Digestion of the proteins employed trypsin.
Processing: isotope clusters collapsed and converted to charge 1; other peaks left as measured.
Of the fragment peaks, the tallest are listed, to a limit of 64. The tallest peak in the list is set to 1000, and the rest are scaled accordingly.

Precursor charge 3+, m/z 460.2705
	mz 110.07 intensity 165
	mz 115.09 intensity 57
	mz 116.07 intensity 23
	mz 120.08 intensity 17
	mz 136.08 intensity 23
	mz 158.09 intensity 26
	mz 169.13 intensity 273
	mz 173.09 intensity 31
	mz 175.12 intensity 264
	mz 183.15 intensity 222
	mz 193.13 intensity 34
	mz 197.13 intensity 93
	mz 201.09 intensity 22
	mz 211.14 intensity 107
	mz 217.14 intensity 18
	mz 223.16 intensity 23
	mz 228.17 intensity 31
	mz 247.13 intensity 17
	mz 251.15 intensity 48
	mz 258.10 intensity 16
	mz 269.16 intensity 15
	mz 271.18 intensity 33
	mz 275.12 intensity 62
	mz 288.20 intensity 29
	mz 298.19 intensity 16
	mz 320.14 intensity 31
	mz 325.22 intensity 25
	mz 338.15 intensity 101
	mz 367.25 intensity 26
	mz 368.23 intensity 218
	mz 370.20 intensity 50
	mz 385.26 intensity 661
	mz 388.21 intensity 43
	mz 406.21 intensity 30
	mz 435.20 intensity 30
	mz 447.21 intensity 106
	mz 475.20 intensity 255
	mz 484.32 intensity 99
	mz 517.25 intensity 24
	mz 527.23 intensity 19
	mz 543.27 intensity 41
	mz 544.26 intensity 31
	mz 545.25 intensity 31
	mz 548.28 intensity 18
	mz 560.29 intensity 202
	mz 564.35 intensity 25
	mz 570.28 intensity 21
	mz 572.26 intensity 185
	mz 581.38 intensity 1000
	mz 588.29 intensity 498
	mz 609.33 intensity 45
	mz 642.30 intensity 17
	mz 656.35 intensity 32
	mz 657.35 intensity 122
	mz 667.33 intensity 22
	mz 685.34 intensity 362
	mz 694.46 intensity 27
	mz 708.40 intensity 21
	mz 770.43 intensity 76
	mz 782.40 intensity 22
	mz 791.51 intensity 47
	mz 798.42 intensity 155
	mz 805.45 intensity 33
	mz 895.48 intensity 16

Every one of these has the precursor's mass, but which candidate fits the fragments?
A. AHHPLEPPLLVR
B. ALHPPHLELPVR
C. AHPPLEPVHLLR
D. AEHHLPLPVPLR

AEHHLPLPVPLR, listed as D.

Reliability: 0.99
Fragment assignments: y1 +R = 175.12, y2 +L = 288.20, y3 +P = 385.26, y3++ = 193.13, y4 +V = 484.32, y5 +P = 581.38, y6 +L = 694.46, y7 +P = 791.51, b2 +AE = 201.09, b3 +H = 338.15, b4 +H = 475.20, b5 +L = 588.29, b6 +P = 685.34, b7 +L = 798.42, b8 +P = 895.48, y1-NH3 = 158.09, y2-NH3 = 271.18, y3-H2O = 367.25, y3-NH3 = 368.23, y5-NH3 = 564.35, b3-H2O = 320.14, b5-H2O = 570.28, b6-H2O = 667.33, a2 = 173.09, a4 = 447.21, a5 = 560.29, a6 = 657.35, a7 = 770.43, int. PV-CO = 169.13, int. LP-CO = 183.15, int. PV = 197.13, int. LP = 211.14, int. HL-CO = 223.16, int. HH-CO = 247.13, int. HL = 251.15, int. HH = 275.12, int. HHL = 388.21, int. EHHL = 517.25, immonium H = 110.07